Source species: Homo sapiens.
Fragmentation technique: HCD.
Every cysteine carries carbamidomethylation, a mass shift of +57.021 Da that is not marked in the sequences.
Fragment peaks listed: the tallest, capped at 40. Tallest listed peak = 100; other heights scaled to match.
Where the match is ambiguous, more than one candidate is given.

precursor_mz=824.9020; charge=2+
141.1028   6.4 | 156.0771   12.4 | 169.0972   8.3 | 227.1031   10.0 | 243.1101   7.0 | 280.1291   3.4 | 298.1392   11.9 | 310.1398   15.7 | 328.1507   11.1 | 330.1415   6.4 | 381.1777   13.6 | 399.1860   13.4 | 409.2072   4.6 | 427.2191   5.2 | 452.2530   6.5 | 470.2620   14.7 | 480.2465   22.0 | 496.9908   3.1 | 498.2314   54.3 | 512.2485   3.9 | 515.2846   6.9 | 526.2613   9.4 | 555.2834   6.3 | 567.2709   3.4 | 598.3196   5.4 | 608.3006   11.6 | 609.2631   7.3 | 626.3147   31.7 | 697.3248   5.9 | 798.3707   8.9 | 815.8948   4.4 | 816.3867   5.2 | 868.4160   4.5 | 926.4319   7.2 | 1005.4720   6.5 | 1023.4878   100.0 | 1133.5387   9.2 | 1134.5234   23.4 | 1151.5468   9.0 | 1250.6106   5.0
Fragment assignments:
y1: 156.0771
y2: 243.1101
y3: 330.1415
y5: 498.2314
y7: 697.3248
y8: 798.3707
y10: 926.4319
y11: 1023.4878
y11(2+): 512.2485
y13: 1250.6106
b2: 169.0972
b3: 298.1392
b4: 399.1860
b6: 626.3147
y6-NH3: 609.2631
y11-H2O: 1005.4720
y12-H2O(2+): 567.2709
b3-H2O: 280.1291
b4-H2O: 381.1777
b5-H2O: 480.2465
b6-H2O: 608.3006
a2: 141.1028
a6: 598.3196
precursor-H2O(2+): 815.8948
precursor-NH3(2+): 816.3867
internal-PE: 227.1031
internal-PET-H2O: 310.1398
internal-PET: 328.1507
internal-PETV: 427.2191
internal-PGATAQ: 526.2613
Match: APETVQPGATAQPASSH
Match probability: 99%
Not ruled out: none
Calculated monoisotopic mass: 1647.7853 Da
Error: +2.5 ppm
Cleavages seen: 11 of 16
From protein: SHC-transforming protein 4 (SHC4, Q6S5L8)
Location: 496-512
Stretches of unproven order: A1-P2, V5-Q6, G8-A9, A11-Q12, P13-A14